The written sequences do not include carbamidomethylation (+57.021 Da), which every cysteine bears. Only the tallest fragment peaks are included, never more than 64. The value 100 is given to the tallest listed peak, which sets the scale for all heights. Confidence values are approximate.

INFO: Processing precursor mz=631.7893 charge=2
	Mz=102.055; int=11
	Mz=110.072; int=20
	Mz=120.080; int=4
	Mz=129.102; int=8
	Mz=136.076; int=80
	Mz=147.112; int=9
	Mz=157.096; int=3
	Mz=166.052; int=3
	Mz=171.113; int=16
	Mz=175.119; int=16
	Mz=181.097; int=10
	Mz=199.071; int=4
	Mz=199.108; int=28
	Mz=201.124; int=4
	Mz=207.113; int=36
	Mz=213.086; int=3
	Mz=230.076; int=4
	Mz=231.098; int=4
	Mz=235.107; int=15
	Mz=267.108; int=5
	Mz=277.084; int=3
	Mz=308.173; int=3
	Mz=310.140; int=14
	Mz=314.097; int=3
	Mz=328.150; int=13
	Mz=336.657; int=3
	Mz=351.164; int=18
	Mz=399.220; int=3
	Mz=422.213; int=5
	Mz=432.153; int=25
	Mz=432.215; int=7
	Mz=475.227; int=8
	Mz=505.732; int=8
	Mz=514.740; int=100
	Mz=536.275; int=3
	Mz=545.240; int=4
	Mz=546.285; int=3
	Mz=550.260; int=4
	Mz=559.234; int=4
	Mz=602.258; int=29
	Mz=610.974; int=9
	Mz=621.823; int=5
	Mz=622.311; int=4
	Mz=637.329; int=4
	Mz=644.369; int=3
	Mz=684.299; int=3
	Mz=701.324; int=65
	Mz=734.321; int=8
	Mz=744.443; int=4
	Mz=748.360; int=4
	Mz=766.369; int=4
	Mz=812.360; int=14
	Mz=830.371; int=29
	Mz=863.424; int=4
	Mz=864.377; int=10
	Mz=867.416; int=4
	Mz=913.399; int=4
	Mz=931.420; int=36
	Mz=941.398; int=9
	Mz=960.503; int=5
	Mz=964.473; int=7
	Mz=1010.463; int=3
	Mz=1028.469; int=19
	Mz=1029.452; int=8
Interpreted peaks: 102.055: imm. E, 110.072: imm. H, 129.102: int. VG-CO, 136.076: imm. Y, 157.096: int. VG, 166.052: y1, 171.113: int. GL, 181.097: int. PT-H2O, 199.108: int. PT, 207.113: a2, 231.098: y2-CH4SO, 235.107: b2, 267.108: int. HE, 277.084: y2-H2O, 308.173: int. GLH, 310.140: int. PTE-H2O, 328.150: int. PTE, 351.164: y6^2+, 399.220: int. EVGL, 432.153: y3, 505.732: y9-H2O^2+, 514.740: y9^2+, 545.240: y4, 550.260: y10^2+, 602.258: y5, 637.329: y6-CH4SO, 701.324: y6, 766.369: y7-CH4SO, 812.360: y7-H2O, 830.371: y7, 867.416: y8-CH4SO, 913.399: y8-H2O, 931.420: y8, 964.473: y9-CH4SO, 1010.463: y9-H2O, 1028.469: y9
Top hit: YAPTEVGLHEM[Oxidation] (very high)
Mods: oxidation on M11 | Cleavages seen: 9 of 10 | Protein match: Filamin-B (FLNB, O75369) | Location: 1788-1798 | Organism: Homo sapiens | Precursor neutral mass: 1261.564 Da

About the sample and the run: Sample source (organism): Homo sapiens. Recorded for this sample: material: colorectal tissue, microdissected cells (FFPE); clinical group: cancer. Fragmentation: HCD.